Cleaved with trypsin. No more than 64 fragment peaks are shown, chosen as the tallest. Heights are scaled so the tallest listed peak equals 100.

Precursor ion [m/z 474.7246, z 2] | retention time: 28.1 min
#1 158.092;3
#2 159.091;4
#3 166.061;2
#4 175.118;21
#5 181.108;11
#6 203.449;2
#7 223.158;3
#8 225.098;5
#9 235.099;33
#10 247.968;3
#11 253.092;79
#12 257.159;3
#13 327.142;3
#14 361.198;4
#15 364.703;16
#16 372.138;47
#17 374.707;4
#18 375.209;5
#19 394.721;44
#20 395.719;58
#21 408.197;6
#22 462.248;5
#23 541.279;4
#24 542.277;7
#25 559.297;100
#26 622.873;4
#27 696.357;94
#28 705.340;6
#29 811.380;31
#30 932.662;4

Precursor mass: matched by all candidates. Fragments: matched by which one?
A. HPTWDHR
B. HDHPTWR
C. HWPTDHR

B, sequence HDHPTWR.

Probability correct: 0.99
Peak annotations: y4 at 559.297, y5 at 696.357, b2 at 253.092, b3-H2O at 372.138, b4-H2O^2 at 235.099, y6 at 811.380, y1 at 175.118, y4-NH3 at 542.277, y3 at 462.248, a2 at 225.098, Imm-W at 159.091, y2 at 361.198, y1-NH3 at 158.092